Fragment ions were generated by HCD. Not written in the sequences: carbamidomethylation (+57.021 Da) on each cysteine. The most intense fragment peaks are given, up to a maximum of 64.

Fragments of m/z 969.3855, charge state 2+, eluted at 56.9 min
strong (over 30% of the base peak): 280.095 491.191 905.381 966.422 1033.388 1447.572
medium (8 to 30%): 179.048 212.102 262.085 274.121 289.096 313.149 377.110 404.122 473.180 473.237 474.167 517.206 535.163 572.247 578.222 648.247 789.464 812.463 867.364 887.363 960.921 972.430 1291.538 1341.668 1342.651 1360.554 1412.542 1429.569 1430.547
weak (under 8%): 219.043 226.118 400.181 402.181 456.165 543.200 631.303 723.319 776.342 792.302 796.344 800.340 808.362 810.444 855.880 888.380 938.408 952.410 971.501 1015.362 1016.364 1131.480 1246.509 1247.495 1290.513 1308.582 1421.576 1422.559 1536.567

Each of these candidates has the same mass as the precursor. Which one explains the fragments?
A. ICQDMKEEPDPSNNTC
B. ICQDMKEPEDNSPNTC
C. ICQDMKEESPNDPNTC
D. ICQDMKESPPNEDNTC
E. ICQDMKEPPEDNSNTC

B
The counts of b and y ions that match are 14 for A, 18 for B, 14 for C, 12 for D and 12 for E.

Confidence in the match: 99%
Interpreted peaks: 491.19 y4, 905.38 b7, 280.10 y2, 1447.57 b12, 1033.39 y9, 274.12 b2, 473.18 y4-H2O, 474.17 y4-NH3, 313.15 internal PNT, 212.10 internal PN, 179.05 y1, 578.22 y5, 887.36 b7-H2O, 404.12 internal CQD, 1430.55 b12-NH3, 262.09 y2-H2O, 1360.55 b11, 517.21 b4, 648.25 b5, 1429.57 b12-H2O, 535.16 internal CQDM, 289.10 internal CQ, 377.11 y3-NH3, 1131.48 b9, 1016.36 y9-NH3, 776.34 b6, 1290.51 y11, 543.20 internal PEDNS, 1015.36 y9-H2O, 1421.58 y12, 402.18 b3, 1246.51 b10, 1536.57 y13, 400.18 internal SPNT